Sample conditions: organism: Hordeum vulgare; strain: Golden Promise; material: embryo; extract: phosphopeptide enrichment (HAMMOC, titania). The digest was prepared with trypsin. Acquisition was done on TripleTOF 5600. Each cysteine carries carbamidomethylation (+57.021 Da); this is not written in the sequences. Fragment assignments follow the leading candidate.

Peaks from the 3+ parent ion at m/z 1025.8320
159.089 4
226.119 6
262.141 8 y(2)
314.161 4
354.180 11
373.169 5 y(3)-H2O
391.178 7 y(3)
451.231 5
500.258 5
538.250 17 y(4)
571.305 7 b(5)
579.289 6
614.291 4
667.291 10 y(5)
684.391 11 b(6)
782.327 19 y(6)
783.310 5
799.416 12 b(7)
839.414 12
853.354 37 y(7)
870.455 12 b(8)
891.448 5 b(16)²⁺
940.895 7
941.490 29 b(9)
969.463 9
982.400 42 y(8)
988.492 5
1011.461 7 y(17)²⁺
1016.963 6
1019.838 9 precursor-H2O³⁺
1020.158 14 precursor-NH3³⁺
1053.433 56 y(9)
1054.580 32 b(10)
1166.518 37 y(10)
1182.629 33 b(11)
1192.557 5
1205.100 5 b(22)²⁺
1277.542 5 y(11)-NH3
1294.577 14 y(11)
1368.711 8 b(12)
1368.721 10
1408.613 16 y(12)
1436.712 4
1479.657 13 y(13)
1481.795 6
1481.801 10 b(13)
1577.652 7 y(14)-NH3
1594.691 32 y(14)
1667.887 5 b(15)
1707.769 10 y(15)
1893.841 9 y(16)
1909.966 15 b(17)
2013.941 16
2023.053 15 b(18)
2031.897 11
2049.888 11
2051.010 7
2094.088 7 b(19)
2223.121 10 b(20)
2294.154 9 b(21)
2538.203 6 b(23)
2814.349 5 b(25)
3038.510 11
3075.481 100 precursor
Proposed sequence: KIEEAIDAAIQWLDANQLAEADEFEDK 99%
Modifications: none; Chemical formula: C135H207N33O49; Theoretical neutral mass: 3074.4720 Da; Precursor mass error: +0.7 ppm; Explained intensity: 81%; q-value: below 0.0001; Observed mass: 3074.474 Da; Order not shown by the fragments: K1-A5, D26-K27